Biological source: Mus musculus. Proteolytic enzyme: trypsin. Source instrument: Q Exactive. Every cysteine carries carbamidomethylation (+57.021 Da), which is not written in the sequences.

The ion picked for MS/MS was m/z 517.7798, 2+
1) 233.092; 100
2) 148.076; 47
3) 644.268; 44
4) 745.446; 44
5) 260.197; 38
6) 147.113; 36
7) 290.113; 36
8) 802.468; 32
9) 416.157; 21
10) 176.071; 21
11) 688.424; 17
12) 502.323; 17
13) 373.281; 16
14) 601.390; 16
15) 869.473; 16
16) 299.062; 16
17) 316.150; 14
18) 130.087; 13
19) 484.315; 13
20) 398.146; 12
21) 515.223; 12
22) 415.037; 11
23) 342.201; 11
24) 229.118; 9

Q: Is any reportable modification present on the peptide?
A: Yes. To report: formylation on the N-terminus.

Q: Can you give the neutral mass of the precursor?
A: The value is 1033.545 Da, the product of (m/z − 1.00728) and 2.

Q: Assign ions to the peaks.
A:
b2 233.092
a1 148.076
b7-H2O 644.268
y7 745.446
y2 260.197
y1 147.113
b3 290.113
y8 802.468
b5-H2O 416.157
b1 176.071
y6 688.424
y4 502.323
y3 373.281
y5 601.390
internal SVE 316.150
y1-NH3 130.087
y4-H2O 484.315
b6-H2O 515.223
internal VEL 342.201
internal VE 229.118

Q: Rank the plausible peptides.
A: [Formyl]-FGGGSVELLK
Assignment confidence: fairly confident, 90%
Runners-up: nothing close

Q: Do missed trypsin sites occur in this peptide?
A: There are none.

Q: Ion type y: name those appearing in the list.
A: y1, y2, y3, y4, y5, y6, y7 and y8.

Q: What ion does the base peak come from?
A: m/z 233.092, ion b2, the first 2 residues (FG), charge 1+.